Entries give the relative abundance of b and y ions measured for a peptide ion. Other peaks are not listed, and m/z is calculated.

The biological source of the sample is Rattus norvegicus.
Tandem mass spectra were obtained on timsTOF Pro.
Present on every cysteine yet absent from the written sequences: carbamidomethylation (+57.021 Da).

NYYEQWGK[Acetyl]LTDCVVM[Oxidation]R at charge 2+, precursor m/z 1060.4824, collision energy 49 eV
<peak mz="278.114" i="72"/> b2|<peak mz="421.223" i="77"/> y3|<peak mz="441.177" i="26"/> b3|<peak mz="520.291" i="28"/> y4|<peak mz="570.219" i="100"/> b4|<peak mz="680.322" i="51"/> y5|<peak mz="698.278" i="77"/> b5|<peak mz="795.349" i="81"/> y6|<peak mz="884.357" i="75"/> b6|<peak mz="896.396" i="67"/> y7|
<peak mz="941.379" i="48"/> b7|<peak mz="1009.481" i="53"/> y8|<peak mz="1111.484" i="58"/> b8|<peak mz="1179.586" i="37"/> y9|<peak mz="1224.568" i="21"/> b9|<peak mz="1236.608" i="44"/> y10|<peak mz="1325.616" i="69"/> b10|<peak mz="1422.687" i="45"/> y11|<peak mz="1550.745" i="19"/> y12

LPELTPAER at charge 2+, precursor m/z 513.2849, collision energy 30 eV
<peak mz="340.187" i="40"/> b3|<peak mz="472.251" i="39"/> y4|<peak mz="573.299" i="94"/> y5|<peak mz="686.383" i="100"/> y6|<peak mz="815.426" i="82"/> y7|<peak mz="912.479" i="28"/> y8

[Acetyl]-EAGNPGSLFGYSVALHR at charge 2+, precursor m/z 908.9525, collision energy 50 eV
<peak mz="425.262" i="49"/> y3|<peak mz="496.299" i="66"/> y4|<peak mz="595.367" i="53"/> y5|<peak mz="682.399" i="60"/> y6|<peak mz="845.463" i="100"/> y7|<peak mz="902.484" i="46"/> y8|<peak mz="1049.553" i="83"/> y9|<peak mz="1162.637" i="45"/> y10|<peak mz="1249.669" i="40"/> y11|<peak mz="1306.690" i="43"/> y12|
<peak mz="1403.743" i="95"/> y13

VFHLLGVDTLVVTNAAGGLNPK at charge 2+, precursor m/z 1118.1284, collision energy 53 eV
<peak mz="244.166" i="43"/> y2|<peak mz="358.208" i="40"/> y3|<peak mz="384.203" i="100"/> b3|<peak mz="471.293" i="27"/> y4|<peak mz="497.287" i="74"/> b4|<peak mz="528.314" i="31"/> y5|<peak mz="585.336" i="53"/> y6|<peak mz="610.371" i="59"/> b5|<peak mz="656.373" i="31"/> y7|<peak mz="667.393" i="44"/> b6|
<peak mz="727.410" i="38"/> y8|<peak mz="766.461" i="75"/> b7|<peak mz="841.453" i="15"/> y9|<peak mz="881.488" i="12"/> b8|<peak mz="942.500" i="29"/> y10|<peak mz="982.536" i="25"/> b9|<peak mz="1041.569" i="20"/> y11|<peak mz="1095.620" i="24"/> b10|<peak mz="1140.637" i="4"/> y12|<peak mz="1194.688" i="21"/> b11|
<peak mz="1253.721" i="24"/> y13|<peak mz="1293.757" i="15"/> b12|<peak mz="1469.796" i="24"/> y15|<peak mz="1508.847" i="15"/> b14|<peak mz="1568.864" i="15"/> y16